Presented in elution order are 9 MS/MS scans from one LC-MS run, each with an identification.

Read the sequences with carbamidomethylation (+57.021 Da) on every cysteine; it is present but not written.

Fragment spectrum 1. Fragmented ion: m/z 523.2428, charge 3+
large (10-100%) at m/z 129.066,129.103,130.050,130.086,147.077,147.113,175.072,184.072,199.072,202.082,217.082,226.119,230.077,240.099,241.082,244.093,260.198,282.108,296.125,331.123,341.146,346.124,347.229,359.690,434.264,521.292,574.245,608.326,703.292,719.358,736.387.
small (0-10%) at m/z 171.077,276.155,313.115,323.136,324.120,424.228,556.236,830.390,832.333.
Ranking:
1. NDKSEEEQSSSSLK (0.99)
Observed mass: 1566.707 Da
Peaks accounted for: 129.103 = y1-H2O, 130.086 = y1-NH3, 147.077 = internal SS-CO, 147.113 = y1, 171.077 = b3-NH3++, 175.072 = internal SS, 199.072 = internal SE-H2O, 202.082 = a2, 217.082 = internal SE, 230.077 = b2, 260.198 = y2, 341.146 = b3-NH3, 346.124 = internal SEE, 347.229 = y3, 359.690 = y7-H2O++, 434.264 = y4, 521.292 = y5, 556.236 = b5-H2O, 574.245 = b5, 608.326 = y6, 703.292 = b6, 719.358 = y7-NH3, 736.387 = y7, 832.333 = b7

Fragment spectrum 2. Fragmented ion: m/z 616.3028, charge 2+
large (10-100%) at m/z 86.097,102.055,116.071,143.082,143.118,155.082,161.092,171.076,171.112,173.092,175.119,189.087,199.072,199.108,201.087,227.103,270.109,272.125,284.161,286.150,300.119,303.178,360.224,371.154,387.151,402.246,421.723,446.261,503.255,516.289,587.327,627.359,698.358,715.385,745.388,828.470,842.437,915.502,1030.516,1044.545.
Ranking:
1. AESTPEIAEQR selected as M+1 (0.90)
Observed mass: 1230.591 Da (M+1 peak)
Peaks accounted for: 86.097 = immonium L/I, 102.055 = immonium E, 173.092 = a2, 175.119 = y1, 201.087 = b2, 270.109 = b3-H2O, 286.150 = y2-NH3, 303.178 = y2, 371.154 = b4-H2O, 421.723 = y7++, 503.255 = y4, 745.388 = y6, 842.437 = y7, 1030.516 = y9

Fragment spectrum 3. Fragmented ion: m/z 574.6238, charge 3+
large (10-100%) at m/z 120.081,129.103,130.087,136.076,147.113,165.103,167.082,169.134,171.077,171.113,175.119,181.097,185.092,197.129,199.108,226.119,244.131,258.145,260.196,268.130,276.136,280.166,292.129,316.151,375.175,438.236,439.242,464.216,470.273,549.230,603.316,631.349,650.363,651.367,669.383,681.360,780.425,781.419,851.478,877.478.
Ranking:
1. FQDTGPQAPVGSVYQK (0.90)
Observed mass: 1720.850 Da
Peaks accounted for: 120.081 = immonium F, 129.103 = y1-H2O, 130.087 = y1-NH3, 136.076 = immonium Y, 147.113 = y1, 169.134 = internal PV-CO, 197.129 = internal PV, 226.119 = internal PQ, 244.131 = internal VGS, 258.145 = y2-NH3, 276.136 = b2, 292.129 = internal YQ, 438.236 = y3, 439.242 = y8++, 549.230 = b5, 603.316 = internal PVGSVY, 681.360 = y6, 780.425 = y7, 877.478 = y8

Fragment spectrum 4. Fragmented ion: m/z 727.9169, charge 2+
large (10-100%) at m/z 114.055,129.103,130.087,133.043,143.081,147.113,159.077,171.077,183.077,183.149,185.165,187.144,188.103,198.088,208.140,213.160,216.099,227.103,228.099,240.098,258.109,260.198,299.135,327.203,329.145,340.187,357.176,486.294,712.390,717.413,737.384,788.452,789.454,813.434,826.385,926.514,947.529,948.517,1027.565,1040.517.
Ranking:
1. LVNTTITPEPELK (0.99)
Observed mass: 1453.819 Da
Peaks accounted for: 129.103 = y1-H2O, 130.087 = y1-NH3, 147.113 = y1, 185.165 = a2, 188.103 = internal NT-CO, 198.088 = internal NT-H2O, 213.160 = b2, 216.099 = internal NT, 227.103 = internal PE, 260.198 = y2, 327.203 = b3, 340.187 = internal PEL, 486.294 = y4, 712.390 = y6, 813.434 = y7, 926.514 = y8, 1027.565 = y9

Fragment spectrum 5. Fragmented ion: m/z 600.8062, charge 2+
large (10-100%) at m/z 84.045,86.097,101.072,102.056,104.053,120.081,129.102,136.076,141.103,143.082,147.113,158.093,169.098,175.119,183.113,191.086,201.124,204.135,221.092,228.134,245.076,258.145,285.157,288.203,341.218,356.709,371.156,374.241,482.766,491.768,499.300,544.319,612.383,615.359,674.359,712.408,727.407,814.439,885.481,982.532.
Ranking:
1. SMPASDLPQVR (0.99)
Observed mass: 1199.598 Da
Peaks accounted for: 84.045 = immonium Q-NH3, 86.097 = immonium L/I, 101.072 = immonium Q, 104.053 = immonium M, 158.093 = y1-NH3, 175.119 = y1, 191.086 = a2, 371.156 = internal PASD, 482.766 = y9-H2O++, 491.768 = y9++, 499.300 = y4, 612.383 = y5, 727.407 = y6, 814.439 = y7, 885.481 = y8, 982.532 = y9

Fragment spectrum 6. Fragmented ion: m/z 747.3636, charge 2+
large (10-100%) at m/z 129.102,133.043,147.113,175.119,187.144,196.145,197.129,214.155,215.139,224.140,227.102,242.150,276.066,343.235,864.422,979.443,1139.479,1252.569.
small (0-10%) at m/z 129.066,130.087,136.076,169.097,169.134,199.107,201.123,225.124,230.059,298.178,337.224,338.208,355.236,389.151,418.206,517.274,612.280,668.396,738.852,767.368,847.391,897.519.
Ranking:
1. QLICDPSYVQDR (0.99)
Observed mass: 1492.713 Da
Peaks accounted for: 133.043 = immonium C(cam), 136.076 = immonium Y, 175.119 = y1, 214.155 = a2, 224.140 = b2-H2O, 225.124 = b2-NH3, 242.150 = b2, 276.066 = internal CD, 337.224 = b3-H2O, 338.208 = b3-NH3, 355.236 = b3, 389.151 = internal ICD, 418.206 = y3, 517.274 = y4, 612.280 = b5-H2O, 738.852 = parent-NH3++, 767.368 = y6, 847.391 = y7-NH3, 864.422 = y7, 979.443 = y8, 1139.479 = y9, 1252.569 = y10

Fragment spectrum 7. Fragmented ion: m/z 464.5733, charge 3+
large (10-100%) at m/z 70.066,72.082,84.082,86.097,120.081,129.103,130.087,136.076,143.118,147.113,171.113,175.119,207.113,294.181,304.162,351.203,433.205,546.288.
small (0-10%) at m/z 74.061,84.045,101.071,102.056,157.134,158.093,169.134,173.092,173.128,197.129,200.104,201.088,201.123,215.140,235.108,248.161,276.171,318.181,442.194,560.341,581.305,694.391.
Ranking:
1. TGTAEVSSILEER (0.90)
Observed mass: 1390.698 Da
Peaks accounted for: 72.082 = immonium V, 74.061 = a1, 84.045 = immonium E-H2O, 86.097 = immonium L/I, 102.056 = immonium E, 158.093 = y1-NH3, 175.119 = y1, 304.162 = y2, 433.205 = y3, 442.194 = b5-H2O, 546.288 = y4

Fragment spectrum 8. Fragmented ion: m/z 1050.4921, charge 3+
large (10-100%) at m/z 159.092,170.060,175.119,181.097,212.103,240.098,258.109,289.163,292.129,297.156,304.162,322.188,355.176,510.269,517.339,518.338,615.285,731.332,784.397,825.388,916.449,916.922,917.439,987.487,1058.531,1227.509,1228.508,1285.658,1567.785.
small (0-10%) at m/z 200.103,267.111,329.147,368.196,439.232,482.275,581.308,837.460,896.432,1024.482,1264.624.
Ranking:
1. WPAQAAAEAQEQEATPGGAGGLAAGKPSGADER (0.90)
Observed mass: 3148.454 Da
Peaks accounted for: 159.092 = immonium W, 175.119 = y1, 200.103 = internal AQ, 212.103 = internal PGG, 240.098 = internal QE-H2O, 258.109 = internal QE, 297.156 = internal PAQ, 304.162 = y2, 329.147 = internal EAQ, 355.176 = b3, 368.196 = internal PAQA, 439.232 = internal PAQAA, 510.269 = internal PAQAAA, 731.332 = y7, 784.397 = y18++, 825.388 = b8, 896.432 = b9, 916.449 = y9, 987.487 = y10, 1024.482 = b10, 1058.531 = y11, 1285.658 = y14, 1567.785 = y18

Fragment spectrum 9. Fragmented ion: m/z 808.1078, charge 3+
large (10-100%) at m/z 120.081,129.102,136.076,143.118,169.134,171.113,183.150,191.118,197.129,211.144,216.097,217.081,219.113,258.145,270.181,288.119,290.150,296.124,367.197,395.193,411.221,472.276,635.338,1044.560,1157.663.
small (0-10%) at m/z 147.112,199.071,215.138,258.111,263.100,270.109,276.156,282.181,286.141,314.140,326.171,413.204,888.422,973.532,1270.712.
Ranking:
1. ESPVIPLAESELLADILEEARK (0.90)
Observed mass: 2421.302 Da
Peaks accounted for: 129.102 = y1-H2O, 147.112 = y1, 199.071 = b2-H2O, 217.081 = b2, 286.141 = a3, 296.124 = b3-H2O, 314.140 = b3, 395.193 = b4-H2O, 413.204 = b4, 973.532 = y8, 1044.560 = y9, 1157.663 = y10, 1270.712 = y11

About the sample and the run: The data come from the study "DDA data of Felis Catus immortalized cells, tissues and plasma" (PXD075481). The sample is from Felis catus. Sample details: material: brain tissue; health: healthy. Digestion was done with trypsin. Fragmentation: HCD; instrument: Q Exactive HF.